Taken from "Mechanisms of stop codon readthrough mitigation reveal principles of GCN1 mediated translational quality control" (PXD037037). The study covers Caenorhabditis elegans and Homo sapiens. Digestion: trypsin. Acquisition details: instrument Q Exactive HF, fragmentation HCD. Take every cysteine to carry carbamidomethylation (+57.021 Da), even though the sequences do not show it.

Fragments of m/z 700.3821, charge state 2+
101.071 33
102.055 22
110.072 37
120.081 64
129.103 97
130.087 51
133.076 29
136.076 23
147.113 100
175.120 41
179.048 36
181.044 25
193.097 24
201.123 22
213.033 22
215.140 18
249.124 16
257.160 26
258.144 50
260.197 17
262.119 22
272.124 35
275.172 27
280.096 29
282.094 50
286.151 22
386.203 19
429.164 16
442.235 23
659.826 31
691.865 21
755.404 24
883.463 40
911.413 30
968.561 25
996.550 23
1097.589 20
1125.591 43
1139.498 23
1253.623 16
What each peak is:
| m/z | ion |
|---|---|
| 147.113 | y1 |
| 275.172 | y2 |
| 755.404 | b6 |
| 883.463 | b7 |
| 442.235 | b7(2+) |
| 996.550 | b8 |
| 1125.591 | b9 |
| 129.103 | y1-H2O |
| 130.087 | y1-NH3 |
| 257.160 | y2-H2O |
| 258.144 | y2-NH3 |
| 386.203 | y3-H2O |
| 201.123 | a2 |
| 1097.589 | a9 |
| 691.865 | parent-NH3(2+) |
| 101.071 | immonium Q |
| 102.055 | immonium E |
Peptide: LDREIQQLEQK
P(correct): 99%
Elemental formula: C59H102N18O21 | Monoisotopic mass: 1398.7467 Da | Mass error: +2.1 ppm | Cleavages seen: 5 of 10 | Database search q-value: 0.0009